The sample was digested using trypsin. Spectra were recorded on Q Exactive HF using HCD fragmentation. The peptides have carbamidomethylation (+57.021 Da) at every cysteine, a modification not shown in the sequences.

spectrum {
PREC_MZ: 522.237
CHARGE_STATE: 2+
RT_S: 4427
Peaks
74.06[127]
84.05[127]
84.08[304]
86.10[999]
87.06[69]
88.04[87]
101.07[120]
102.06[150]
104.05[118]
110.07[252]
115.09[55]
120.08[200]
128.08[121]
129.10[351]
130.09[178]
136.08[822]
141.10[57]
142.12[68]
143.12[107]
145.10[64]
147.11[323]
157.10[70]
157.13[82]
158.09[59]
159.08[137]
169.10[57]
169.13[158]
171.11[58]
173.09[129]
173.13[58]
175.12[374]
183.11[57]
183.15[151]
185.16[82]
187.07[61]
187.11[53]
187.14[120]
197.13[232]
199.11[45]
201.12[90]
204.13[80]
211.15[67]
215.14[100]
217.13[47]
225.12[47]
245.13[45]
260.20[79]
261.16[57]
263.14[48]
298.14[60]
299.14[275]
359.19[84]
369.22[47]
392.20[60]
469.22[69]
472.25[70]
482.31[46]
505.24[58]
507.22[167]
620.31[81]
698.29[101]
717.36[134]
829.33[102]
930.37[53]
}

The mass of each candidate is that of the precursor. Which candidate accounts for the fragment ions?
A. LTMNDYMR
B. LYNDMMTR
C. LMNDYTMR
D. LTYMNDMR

A.

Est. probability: 95%
Fragment matches: imm(L/I) at 86.10, imm(Y) at 136.08, y1 at 175.12, b2-H2O at 197.13, imm(T) at 74.06, a2 at 187.14, imm(M) at 104.05, y6 at 829.33, y5 at 698.29, b2 at 215.14, imm(D) at 88.04, imm(N) at 87.06, y3 at 469.22, y1-NH3 at 158.09, y7 at 930.37